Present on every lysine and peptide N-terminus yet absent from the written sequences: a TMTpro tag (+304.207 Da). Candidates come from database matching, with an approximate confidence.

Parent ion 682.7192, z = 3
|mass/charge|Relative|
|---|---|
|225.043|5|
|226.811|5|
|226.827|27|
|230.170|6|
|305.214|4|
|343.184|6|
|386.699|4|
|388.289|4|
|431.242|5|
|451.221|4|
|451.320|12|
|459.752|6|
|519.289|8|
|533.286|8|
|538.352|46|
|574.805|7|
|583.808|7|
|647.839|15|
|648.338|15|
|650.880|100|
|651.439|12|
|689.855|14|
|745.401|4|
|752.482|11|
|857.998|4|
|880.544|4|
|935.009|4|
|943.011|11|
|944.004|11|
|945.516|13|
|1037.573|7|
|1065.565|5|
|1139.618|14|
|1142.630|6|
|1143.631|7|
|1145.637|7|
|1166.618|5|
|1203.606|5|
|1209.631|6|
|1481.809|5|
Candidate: RAAEEGFTQTISK
Reliability: secure, 99%
Mods: only the fixed ones; Formula: C77[13C]14H150N20[15N]4O28; Calculated mass: 2045.1402 Da; Precursor error: -2.2 ppm; Intensity explained: 41%; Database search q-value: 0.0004; Protein match: ABC-type antimicrobial peptide transporter, permease component (Bd1112, Q6MNW8); Neutral mass: 2045.136 Da
Matched peaks: 305.214 tag ion; 431.242 b5^2; 451.320 y1; 459.752 b6^2; 533.286 b7^2; 538.352 y2; 574.805 b8-18^2; 583.808 b8^2; 647.839 b9^2; 648.338 b9^2 isotope; 651.439 y3; 689.855 b10-17^2; 752.482 y4; 880.544 y5; 1037.573 a7; 1065.565 b7; 1166.618 b8

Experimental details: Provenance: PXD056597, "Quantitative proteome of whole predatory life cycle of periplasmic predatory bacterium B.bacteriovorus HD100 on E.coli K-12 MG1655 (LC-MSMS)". This one is from Bdellovibrio bacteriovorus HD100. The sample: strain: HD100 and K-12 MG1655; material: cell pellet; genotype: wild type; medium: Ca/HEPES buffer. Proteolysis was carried out with trypsin. Source instrument: Orbitrap Fusion Lumos.